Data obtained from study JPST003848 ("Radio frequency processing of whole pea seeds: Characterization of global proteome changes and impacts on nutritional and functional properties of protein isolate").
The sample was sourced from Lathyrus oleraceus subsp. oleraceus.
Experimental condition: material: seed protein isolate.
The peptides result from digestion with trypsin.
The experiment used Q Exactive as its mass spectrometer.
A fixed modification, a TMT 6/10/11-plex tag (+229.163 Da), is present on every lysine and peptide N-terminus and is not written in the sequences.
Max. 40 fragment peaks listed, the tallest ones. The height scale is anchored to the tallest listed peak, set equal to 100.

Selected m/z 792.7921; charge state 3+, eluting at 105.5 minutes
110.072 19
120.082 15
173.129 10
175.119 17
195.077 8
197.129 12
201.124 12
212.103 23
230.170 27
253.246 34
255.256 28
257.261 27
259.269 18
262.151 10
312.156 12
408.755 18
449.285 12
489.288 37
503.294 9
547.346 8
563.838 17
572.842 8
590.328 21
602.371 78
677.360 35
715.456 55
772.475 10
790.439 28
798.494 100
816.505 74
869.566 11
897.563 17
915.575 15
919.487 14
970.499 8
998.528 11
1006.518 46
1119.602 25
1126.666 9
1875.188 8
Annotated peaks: 175.119 = y1, 262.151 = y2, 503.294 = y4, 590.328 = y5, 677.360 = y6, 790.439 = y7, 919.487 = y8, 1006.518 = y9, 1119.602 = y10, 489.288 = b3, 602.371 = b4, 715.456 = b5, 816.505 = b6, 915.575 = b7, 798.494 = b6-18, 897.563 = b7-18, 1126.666 = b9-18, 173.129 = int(TV-28), 201.124 = int(TV), 230.170 = cleaved tag
Proposed sequence: TSALLTVQTLLSELSSLQSR [99%]
Modified residues: only the fixed ones
Calculated mass: 2375.3474 Da
Share of listed intensity explained: 68%
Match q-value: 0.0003
Protein: Sorting nexin 2B (KIW84_021753, A0A9D5B8Z7)
Protein's organism: Pisum sativum
Order not shown by the fragments: T1-A3, Q8-L10, L17-Q18